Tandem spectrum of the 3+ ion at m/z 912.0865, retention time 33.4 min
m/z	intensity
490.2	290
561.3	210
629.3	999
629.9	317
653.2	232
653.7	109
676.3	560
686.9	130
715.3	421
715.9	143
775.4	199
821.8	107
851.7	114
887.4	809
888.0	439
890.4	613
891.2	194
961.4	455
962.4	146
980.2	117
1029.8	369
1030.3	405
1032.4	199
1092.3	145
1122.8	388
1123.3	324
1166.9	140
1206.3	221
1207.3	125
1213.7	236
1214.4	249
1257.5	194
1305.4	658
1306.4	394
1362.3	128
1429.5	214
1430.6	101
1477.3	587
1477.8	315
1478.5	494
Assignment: IPVYPDDYENVGDPQAADVDASLDR
Estimated probability: 99%
Modifications: none
Molecular formula: C118H176N30O45
Calculated mass: 2733.2406 Da
Matched intensity: 56%
Observed mass: 2733.238 Da
Specificity: one end was not made by the enzyme
Order taken from the database: I1-E9, N10-V11, P14-Q15, L23-R25
Fragment ions: y4 at 490.2, y5 at 561.3, y6 at 676.3, y7 at 775.4, y8 at 890.4, y9 at 961.4, y10 at 1032.4, y12 at 1257.5, y12²⁺ at 629.3, y13²⁺ at 686.9, y14 at 1429.5, y14²⁺ at 715.3, y16²⁺ at 821.8, b15²⁺ at 851.7, b16²⁺ at 887.4, b18²⁺ at 980.2, b19²⁺ at 1030.3, b21²⁺ at 1122.8, b22²⁺ at 1166.9, y8 M+1 at 891.2, y9 M+1 at 962.4, y14 M+1 at 1430.6

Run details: The study's record names Halobacterium salinarum and Homo sapiens. Sample conditions: strain: NRC-1; material: gas vesicle-depleted cell lysate; medium: complex Halobacterium medium with trace metals (CM+). Digestion enzyme: trypsin. Instrument: LTQ Orbitrap, CID. Fragment m/z values are accurate only to about 0.5.